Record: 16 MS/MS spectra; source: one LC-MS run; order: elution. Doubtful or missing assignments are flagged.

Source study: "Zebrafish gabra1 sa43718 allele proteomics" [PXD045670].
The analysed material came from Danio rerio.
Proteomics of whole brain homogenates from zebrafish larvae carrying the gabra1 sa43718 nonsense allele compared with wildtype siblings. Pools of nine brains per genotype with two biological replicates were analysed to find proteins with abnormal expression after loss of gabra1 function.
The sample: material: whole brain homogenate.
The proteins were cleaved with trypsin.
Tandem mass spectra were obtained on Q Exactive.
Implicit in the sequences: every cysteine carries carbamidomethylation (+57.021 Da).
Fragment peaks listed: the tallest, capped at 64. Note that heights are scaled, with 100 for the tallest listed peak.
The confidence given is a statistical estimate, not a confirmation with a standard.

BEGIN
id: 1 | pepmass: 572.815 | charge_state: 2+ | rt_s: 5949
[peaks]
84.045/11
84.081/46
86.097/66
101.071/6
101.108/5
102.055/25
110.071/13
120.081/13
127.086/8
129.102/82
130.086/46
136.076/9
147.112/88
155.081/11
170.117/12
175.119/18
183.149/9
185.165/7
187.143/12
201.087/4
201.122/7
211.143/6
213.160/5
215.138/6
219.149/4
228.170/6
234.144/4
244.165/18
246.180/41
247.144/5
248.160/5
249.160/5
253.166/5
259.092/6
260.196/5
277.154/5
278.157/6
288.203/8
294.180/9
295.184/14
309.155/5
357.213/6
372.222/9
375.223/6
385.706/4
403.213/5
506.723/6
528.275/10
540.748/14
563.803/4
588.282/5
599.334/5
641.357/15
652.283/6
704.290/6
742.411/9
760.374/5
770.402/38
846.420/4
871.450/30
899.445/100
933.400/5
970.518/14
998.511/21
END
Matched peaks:
E-H2O immonium	84.045
K-NH3 immonium	84.081
L/I immonium	86.097
K immonium	101.108
E immonium	102.055
y1-H2O	129.102
y1-NH3	130.086
y1	147.112
y2-H2O	228.170
y2	246.180
b2-NH3	253.166
internal-EE	259.092
y3-H2O	357.213
y3	375.223
b6²⁺	385.706
b4	528.275
parent-H2O²⁺	563.803
y5-H2O	599.334
b5	641.357
a6	742.411
b6	770.402
a7	871.450
b7	899.445
a8	970.518
b8	998.511
Likeliest peptide: LREELEEVK
Probability: 99%
Not ruled out: none
Mods: none | Formula: C49H85N13O18 | Stretches of unproven order: L1-E4

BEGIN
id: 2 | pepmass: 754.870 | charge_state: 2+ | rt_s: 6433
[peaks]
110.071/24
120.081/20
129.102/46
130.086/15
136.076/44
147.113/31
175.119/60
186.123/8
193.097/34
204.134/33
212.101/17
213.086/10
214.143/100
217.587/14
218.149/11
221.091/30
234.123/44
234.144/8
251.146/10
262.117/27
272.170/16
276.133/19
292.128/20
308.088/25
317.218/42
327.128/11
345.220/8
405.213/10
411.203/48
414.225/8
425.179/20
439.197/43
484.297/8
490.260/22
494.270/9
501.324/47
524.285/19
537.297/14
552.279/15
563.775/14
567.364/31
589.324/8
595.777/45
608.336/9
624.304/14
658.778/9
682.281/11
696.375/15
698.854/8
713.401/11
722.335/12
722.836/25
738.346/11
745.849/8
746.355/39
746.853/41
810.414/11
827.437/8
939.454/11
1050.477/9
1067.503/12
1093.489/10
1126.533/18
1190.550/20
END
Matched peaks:
F immonium	120.081
Y immonium	136.076
y1	175.119
a2	234.123
b2	262.117
internal-NPD	327.128
y7-H2O²⁺	405.213
y7²⁺	414.225
b3	425.179
internal-FYQ	439.197
y4-NH3	484.297
y4	501.324
y10²⁺	624.304
b5	682.281
y6-NH3	696.375
y6	713.401
parent-H2O²⁺	745.849
parent-NH3²⁺	746.355
parent-NH3²⁺ iso1	746.853
y7-NH3	810.414
y7	827.437
y8-NH3	939.454
y9-NH3	1067.503
Likeliest peptide: NFYQENPDVARR
Probability: 99%
Not ruled out: none
Mods: none | Formula: C65H97N21O21 | Stretches of unproven order: N1-F2, Q4-E5, P7-D8, V9-R11

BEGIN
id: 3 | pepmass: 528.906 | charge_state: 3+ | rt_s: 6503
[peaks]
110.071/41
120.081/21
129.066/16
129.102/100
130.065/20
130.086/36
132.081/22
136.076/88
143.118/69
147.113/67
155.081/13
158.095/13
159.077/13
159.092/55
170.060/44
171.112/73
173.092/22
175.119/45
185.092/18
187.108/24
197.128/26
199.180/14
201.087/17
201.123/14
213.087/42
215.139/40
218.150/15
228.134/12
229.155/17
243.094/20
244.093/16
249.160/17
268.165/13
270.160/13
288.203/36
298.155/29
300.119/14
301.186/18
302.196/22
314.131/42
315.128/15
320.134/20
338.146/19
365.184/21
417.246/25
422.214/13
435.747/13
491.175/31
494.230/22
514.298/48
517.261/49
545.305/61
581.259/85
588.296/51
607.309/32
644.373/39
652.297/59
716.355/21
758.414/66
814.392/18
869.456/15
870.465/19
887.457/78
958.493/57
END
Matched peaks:
y1-H2O	129.102
y1-NH3	130.086
Y immonium	136.076
y1	147.113
b2²⁺	158.095
W immonium	159.092
y2-NH3	201.123
y2	218.150
internal-DGA	244.093
b2-NH3	298.155
y3-CH4SO	301.186
internal-DGAA	315.128
y3	365.184
internal-PDYD	491.175
y4	494.230
y5-CH4SO	517.261
y5	581.259
y6-CH4SO	588.296
y6	652.297
y8-CH4SO	716.355
Likeliest peptide: WKPDYDGAASEM[+15.9949]AK
Probability: 99%
Not ruled out: none
Mods: oxidation on M12 | Formula: C69H101N17O24S | Stretches of unproven order: W1-K2, P3-A8
Probably co-isolated: VAENVQELR (2+), giving b2 171.112, y1 175.119, y2 288.203, y3 417.246, y4 545.305, y5 644.373, y6 758.414, y7 887.457, y8 958.493

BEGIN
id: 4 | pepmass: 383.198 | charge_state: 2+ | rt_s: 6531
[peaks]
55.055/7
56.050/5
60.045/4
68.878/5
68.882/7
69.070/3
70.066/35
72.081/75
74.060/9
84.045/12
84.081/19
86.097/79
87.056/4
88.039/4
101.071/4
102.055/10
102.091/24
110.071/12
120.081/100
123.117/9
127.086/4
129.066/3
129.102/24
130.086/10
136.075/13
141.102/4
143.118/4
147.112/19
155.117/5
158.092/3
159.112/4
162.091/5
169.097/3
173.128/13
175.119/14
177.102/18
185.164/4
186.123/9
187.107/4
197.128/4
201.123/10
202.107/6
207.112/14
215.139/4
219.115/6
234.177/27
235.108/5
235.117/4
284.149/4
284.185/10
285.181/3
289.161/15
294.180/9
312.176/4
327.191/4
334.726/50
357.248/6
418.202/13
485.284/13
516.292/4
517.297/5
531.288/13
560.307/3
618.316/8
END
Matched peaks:
S immonium	60.045
E-H2O immonium	84.045
L/I immonium	86.097
E immonium	102.055
F immonium	120.081
y1-NH3	158.092
y1	175.119
a2	207.112
b2	235.108
y3	289.161
y4	418.202
y5	531.288
y6	618.316
Likeliest peptide: FSLEGGR
Probability: 98%
Not ruled out: none
Mods: none | Formula: C33H52N10O11 | Stretches of unproven order: none

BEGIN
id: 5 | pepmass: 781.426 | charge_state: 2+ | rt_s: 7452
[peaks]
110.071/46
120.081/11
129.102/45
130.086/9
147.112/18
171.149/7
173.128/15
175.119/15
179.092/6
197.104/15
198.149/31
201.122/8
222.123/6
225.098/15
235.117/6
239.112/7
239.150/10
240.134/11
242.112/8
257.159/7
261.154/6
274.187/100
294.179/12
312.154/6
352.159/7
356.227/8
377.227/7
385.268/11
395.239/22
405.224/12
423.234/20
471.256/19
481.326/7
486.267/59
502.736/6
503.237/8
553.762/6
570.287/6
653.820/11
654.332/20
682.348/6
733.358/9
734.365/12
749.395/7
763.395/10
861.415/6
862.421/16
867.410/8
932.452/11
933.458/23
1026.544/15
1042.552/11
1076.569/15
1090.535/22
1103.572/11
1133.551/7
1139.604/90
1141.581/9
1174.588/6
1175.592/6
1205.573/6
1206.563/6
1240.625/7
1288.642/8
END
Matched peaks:
H immonium	110.071
a2	171.149
internal-SL-CO	173.128
y1	175.119
internal-SH-CO	197.104
internal-SL	201.122
internal-SH	225.098
internal-HP	235.117
y2-NH3	257.159
y2	274.187
internal-PDV	312.154
a4	395.239
b4-H2O	405.224
b4	423.234
y4	486.267
y12²⁺	682.348
y9	1042.552
b10	1076.569
y10	1139.604
b12	1288.642
Likeliest peptide: VVSHPSLLQDPDVR
Probability: 90%
Not ruled out: none
Mods: none | Formula: C68H112N20O22 | Stretches of unproven order: S3-H4, S6-D10, P11-D12

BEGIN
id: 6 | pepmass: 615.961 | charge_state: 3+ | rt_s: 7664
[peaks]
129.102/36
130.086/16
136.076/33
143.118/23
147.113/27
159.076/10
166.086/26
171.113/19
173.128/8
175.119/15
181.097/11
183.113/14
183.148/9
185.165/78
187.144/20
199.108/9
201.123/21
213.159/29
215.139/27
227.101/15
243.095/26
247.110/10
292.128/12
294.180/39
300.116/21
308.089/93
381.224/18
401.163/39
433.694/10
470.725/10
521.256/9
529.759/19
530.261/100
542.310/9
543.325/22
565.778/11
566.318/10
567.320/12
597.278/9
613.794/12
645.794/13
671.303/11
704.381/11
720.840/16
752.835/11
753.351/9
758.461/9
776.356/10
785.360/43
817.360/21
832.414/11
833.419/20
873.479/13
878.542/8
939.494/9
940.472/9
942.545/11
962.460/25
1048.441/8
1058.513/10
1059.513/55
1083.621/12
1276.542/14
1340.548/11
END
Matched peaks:
y1-H2O	129.102
y1-NH3	130.086
Y immonium	136.076
y1	147.113
a2	185.165
b2	213.159
y2	294.180
y10-CH4SO²⁺	613.794
y10²⁺	645.794
y12-CH4SO²⁺	720.840
y12²⁺	752.835
y13-CH4SO²⁺	785.360
y13²⁺	817.360
Likeliest peptide: LVEVDSGRQM[+15.9949]EYEFK
Probability: 90%
Not ruled out: none
Mods: oxidation on M10 | Formula: C80H124N20O28S | Stretches of unproven order: L1-V2, V4-D5, S6-E13

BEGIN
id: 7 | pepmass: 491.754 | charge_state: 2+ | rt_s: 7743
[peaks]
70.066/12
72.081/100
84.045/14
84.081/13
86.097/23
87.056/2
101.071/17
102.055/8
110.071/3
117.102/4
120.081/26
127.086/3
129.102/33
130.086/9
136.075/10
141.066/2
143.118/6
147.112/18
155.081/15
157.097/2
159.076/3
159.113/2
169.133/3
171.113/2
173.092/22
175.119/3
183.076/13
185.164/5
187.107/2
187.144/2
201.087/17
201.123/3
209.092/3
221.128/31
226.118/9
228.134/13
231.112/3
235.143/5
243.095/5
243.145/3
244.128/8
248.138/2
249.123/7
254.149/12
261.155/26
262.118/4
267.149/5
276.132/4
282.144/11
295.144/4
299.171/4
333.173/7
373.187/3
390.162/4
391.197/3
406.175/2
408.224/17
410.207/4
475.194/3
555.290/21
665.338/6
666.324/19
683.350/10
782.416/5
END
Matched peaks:
V immonium	72.081
E-H2O immonium	84.045
K-NH3 immonium	84.081
N immonium	87.056
Q immonium	101.071
a1	102.055
F immonium	120.081
y1-H2O	129.102
y1-NH3	130.086
internal-AV-CO	143.118
y1	147.112
internal-AV	171.113
a2	173.092
b2-H2O	183.076
b2	201.087
internal-VQ	228.134
y2-H2O	243.145
y2-NH3	244.128
internal-QF-CO	248.138
y2	261.155
internal-FN	262.118
internal-FF-CO	267.149
internal-QF	276.132
b3-H2O	282.144
internal-FF	295.144
internal-AVQ	299.171
y3-NH3	391.197
y3	408.224
y4	555.290
y5-NH3	666.324
y5	683.350
y6	782.416
Likeliest peptide: EAVQFFNK
Probability: 99%
Not ruled out: none
Mods: none | Formula: C46H67N11O13 | Stretches of unproven order: E1-A2

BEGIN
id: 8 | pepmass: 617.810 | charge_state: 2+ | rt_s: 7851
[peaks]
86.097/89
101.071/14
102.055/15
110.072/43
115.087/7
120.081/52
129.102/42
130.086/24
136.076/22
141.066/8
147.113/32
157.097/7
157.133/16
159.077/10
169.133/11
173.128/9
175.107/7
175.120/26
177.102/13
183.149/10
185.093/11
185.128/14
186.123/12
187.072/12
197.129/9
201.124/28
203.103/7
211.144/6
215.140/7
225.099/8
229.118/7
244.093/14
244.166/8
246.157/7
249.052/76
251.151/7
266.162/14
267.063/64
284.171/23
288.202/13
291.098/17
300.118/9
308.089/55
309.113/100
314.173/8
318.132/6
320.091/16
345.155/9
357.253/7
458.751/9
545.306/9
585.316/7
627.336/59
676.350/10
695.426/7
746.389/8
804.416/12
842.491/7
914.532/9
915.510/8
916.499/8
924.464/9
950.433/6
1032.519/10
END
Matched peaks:
L/I immonium	86.097
Q immonium	101.071
y1-H2O	129.102
y1-NH3	130.086
y1	147.113
a2	175.107
b2-H2O	185.093
b2	203.103
b3-H2O	300.118
b3	318.132
y7	804.416
y9	1032.519
Likeliest peptide: TTDLSQDVLDK
Probability: 90%
Not ruled out: none
Mods: none | Formula: C51H87N13O22 | Stretches of unproven order: S5-D10

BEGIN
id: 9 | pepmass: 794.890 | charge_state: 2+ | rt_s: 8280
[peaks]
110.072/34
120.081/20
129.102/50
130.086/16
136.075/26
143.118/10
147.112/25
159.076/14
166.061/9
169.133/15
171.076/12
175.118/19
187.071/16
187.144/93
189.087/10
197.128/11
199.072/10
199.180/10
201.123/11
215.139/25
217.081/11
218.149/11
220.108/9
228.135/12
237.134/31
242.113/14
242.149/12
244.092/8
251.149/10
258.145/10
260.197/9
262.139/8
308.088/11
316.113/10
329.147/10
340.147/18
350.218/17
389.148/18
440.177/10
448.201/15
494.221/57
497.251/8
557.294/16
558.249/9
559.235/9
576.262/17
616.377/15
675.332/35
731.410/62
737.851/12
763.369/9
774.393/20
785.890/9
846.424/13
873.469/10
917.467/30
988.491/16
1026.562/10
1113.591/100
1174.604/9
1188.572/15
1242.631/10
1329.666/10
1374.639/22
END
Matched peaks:
y1-H2O	129.102
y1-NH3	130.086
y1	147.112
a2	187.144
b2-H2O	197.128
b2	215.139
internal-GEE	316.113
y4	448.201
y5-H2O	558.249
y5-NH3	559.235
y5	576.262
y6	675.332
y7	774.393
parent-H2O²⁺	785.890
y8	873.469
y9	988.491
y11	1188.572
y13	1374.639
Likeliest peptide: TIGEEADVVVQDEGK
Probability: 98%
Not ruled out: none
Mods: none | Formula: C66H109N17O28 | Stretches of unproven order: T1-I2, G3-E4, E5-A6, D12-G14
Probably co-isolated: TSASEPVADDLSLQR (2+), giving y1 175.118, b2 189.087, y5 616.377, y7 846.424, y8 917.467, y10 1113.591, y11 1242.631, y12 1329.666

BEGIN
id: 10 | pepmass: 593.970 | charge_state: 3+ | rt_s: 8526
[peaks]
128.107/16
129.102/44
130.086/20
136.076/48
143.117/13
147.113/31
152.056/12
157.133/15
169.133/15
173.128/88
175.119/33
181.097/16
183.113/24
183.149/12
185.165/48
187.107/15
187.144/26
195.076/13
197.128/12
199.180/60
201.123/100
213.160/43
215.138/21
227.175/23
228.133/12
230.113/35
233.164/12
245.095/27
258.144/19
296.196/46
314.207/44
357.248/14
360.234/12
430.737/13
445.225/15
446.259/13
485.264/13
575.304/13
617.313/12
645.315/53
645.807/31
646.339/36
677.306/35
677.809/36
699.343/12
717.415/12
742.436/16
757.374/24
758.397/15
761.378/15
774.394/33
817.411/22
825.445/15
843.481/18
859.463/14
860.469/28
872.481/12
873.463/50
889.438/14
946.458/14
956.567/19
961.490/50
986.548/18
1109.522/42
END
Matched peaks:
Y immonium	136.076
a2	173.128
y1	175.119
b2-H2O	183.113
b2	201.123
b3-H2O	296.196
b3	314.207
y3	360.234
y11²⁺	677.306
y11²⁺ iso1	677.809
y7	817.411
y8	946.458
y9	1109.522
Likeliest peptide: VTLLPM[+15.9949]YENDVEGKR
Probability: 99%
Not ruled out: none
Mods: oxidation on M6 | Formula: C77H126N20O26S | Stretches of unproven order: V1-T2, P5-M6, N9-E12, G13-K14
Probably co-isolated: SLLVQAEGIEK (2+), giving y1 147.113, y4 446.259, y5 575.304, y6 646.339, y7 774.394, y8 873.463, y9 986.548

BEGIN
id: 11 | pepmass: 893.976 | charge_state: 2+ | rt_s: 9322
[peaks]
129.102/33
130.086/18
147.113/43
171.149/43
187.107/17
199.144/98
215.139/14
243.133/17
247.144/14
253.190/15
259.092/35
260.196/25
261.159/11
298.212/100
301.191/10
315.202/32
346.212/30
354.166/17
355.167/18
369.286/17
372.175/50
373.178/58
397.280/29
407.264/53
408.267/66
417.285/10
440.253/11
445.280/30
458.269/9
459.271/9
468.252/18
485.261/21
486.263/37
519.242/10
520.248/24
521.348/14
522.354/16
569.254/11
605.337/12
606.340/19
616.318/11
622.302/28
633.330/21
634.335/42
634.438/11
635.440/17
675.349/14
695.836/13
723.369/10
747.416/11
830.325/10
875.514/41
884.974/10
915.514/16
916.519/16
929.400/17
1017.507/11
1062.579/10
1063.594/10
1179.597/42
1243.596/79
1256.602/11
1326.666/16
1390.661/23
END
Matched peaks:
y1-H2O	129.102
y1-NH3	130.086
y1	147.113
a2	171.149
b2	199.144
b3	298.212
y3	315.202
internal-VVF	346.212
a4	369.286
b4	397.280
internal-VVVF	445.280
internal-PEENV	569.254
y11²⁺	622.302
y6	675.349
y12²⁺	695.836
parent-H2O²⁺	884.974
y9	1017.507
y11-CH4SO	1179.597
y11	1243.596
y12-CH4SO	1326.666
y12	1390.661
Likeliest peptide: VVVVFPEENVNM[+15.9949]VPAK
Probability: 99%
Not ruled out: none
Mods: oxidation on M12 | Formula: C81H131N19O24S | Stretches of unproven order: P6-E7, E8-V10, N11-V13, P14-A15

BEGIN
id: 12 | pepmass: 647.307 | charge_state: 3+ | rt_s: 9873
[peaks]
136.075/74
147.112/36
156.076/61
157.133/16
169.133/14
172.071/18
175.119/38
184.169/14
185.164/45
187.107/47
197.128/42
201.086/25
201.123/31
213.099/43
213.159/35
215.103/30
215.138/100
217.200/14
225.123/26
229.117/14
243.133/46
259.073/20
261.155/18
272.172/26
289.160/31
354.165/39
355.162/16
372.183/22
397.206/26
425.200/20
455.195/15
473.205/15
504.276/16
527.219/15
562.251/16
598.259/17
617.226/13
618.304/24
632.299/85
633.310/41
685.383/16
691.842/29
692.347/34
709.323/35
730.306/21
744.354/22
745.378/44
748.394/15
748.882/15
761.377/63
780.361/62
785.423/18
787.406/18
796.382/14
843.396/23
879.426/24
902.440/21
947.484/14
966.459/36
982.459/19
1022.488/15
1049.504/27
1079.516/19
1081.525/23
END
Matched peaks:
Y immonium	136.075
y1	147.112
b2-H2O	259.073
y3-H2O	372.183
b4-H2O	473.205
y6	632.299
b6-H2O	730.306
y7	745.378
b7-H2O	843.396
y9	1022.488
y10	1079.516
Likeliest peptide: EM[+15.9949]LTQELGNYLGNAQDK
Probability: 90%
Not ruled out: none
Mods: oxidation on M2 | Formula: C81H130N22O31S | Stretches of unproven order: E1-L7, N9-Y10, G12-D16

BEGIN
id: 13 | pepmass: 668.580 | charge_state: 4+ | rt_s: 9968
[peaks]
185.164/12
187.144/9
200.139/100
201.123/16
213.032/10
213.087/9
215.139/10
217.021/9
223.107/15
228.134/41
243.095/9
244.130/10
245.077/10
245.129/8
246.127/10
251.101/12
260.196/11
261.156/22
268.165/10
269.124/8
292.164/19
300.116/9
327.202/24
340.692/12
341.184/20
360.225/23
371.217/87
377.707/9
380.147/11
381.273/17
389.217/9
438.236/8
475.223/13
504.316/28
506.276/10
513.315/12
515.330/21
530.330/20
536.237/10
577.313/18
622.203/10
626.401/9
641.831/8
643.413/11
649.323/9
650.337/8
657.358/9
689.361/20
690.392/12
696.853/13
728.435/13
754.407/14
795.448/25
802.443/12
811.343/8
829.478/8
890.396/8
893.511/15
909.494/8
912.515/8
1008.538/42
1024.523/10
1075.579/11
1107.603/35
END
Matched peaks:
y2	260.196
y6-NH3²⁺	341.184
y4	504.316
y13-NH3²⁺	696.853
y7	795.448
y8	909.494
y9	1024.523
Likeliest peptide: STPNGYTLDEAIQTGVDNPGHPFIK
Probability: 60%
Not ruled out: none
Probably co-isolated: NLVDSYIGIVNK (2+), giving b2 228.134, y2 261.156, b3 327.202, y3 360.225, y5 530.330, y6 643.413, y8 893.511, y9 1008.538, y10 1107.603

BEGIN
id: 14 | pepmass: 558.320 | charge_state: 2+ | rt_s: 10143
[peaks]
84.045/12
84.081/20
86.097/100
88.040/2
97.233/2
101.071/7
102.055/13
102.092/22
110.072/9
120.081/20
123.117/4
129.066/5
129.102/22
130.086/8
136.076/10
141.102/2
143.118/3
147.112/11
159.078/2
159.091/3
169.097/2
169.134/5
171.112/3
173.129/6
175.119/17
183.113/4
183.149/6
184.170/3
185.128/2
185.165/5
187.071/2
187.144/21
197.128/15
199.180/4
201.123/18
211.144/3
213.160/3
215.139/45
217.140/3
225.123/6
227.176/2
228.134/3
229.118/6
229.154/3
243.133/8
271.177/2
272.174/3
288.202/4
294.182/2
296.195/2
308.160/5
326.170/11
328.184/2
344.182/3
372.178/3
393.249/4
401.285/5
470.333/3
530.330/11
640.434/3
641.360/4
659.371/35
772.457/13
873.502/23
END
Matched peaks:
E-H2O immonium	84.045
L/I immonium	86.097
a1	102.055
y1	175.119
internal-LI-CO	199.180
a2	215.139
b2-H2O	225.123
internal-LI	227.176
b2	243.133
y2-NH3	271.177
y2	288.202
b3-H2O	326.170
b3	344.182
internal-IEE	372.178
y3	401.285
y4	530.330
y5-H2O	641.360
y5	659.371
y6	772.457
y7	873.502
Likeliest peptide: EITIEELIR
Probability: 99%
Not ruled out: none
Mods: none | Formula: C49H86N12O17 | Stretches of unproven order: E1-I2

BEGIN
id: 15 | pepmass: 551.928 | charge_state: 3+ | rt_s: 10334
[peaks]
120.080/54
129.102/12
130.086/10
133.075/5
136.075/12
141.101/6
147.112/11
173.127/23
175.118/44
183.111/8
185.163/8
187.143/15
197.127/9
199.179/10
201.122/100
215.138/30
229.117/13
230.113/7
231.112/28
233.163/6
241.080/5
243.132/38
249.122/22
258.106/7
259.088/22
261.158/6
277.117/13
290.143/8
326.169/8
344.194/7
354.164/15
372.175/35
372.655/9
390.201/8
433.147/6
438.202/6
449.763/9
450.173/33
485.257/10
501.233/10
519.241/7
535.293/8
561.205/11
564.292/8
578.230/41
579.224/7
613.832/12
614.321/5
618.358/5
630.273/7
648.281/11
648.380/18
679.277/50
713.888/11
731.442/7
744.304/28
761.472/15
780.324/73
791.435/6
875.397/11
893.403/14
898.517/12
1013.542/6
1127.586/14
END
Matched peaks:
F immonium	120.080
y1	175.118
a2	249.122
b2	277.117
y2	290.143
internal-LEE-H2O	354.164
internal-LEE	372.175
b3	390.201
y3-NH3	433.147
y7-H2O²⁺	438.202
y3	450.173
internal-LEEL	485.257
b4-H2O	501.233
b4	519.241
y4-NH3	561.205
y4	578.230
b5-H2O	630.273
b5	648.281
y5	679.277
y6	780.324
y7-H2O	875.397
y7	893.403
Likeliest peptide: EFLEELLTTQCDR
Probability: 90%
Not ruled out: none
Mods: only the fixed ones | Formula: C70H112N18O26S | Stretches of unproven order: E1-F2
Probably co-isolated: DLSLVNDHLLNFVR (3+), giving b2 229.117, y4 535.293, y5 648.380, y7 898.517, y8 1013.542, y9 1127.586

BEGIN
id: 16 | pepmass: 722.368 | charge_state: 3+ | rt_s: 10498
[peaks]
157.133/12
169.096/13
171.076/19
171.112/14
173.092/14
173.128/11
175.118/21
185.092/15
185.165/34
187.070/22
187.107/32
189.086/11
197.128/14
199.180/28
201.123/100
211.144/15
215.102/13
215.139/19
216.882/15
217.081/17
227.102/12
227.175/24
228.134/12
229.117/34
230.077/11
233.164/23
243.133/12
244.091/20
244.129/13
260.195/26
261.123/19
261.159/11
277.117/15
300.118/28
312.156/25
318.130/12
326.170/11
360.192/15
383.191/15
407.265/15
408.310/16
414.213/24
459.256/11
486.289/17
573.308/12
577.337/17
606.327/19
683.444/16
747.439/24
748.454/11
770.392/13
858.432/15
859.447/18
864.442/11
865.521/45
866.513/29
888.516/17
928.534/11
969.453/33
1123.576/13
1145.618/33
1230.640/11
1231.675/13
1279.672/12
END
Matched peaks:
a2	201.123
internal-AGV	228.134
b2	229.117
y2	260.195
b3-H2O	312.156
b4-H2O	383.191
y5	577.337
y7-CH4SO	683.444
y7	747.439
y10	1123.576
y12	1279.672
Likeliest peptide: DITAVSNNAGVDNFGLGM[+15.9949]LLK
Probability: 90%
Not ruled out: none
Mods: oxidation on M18 | Formula: C93H153N25O32S | Stretches of unproven order: D1-I2, T3-A9, G10-V11, D12-F14, G15-L16, G17-L19, L20-K21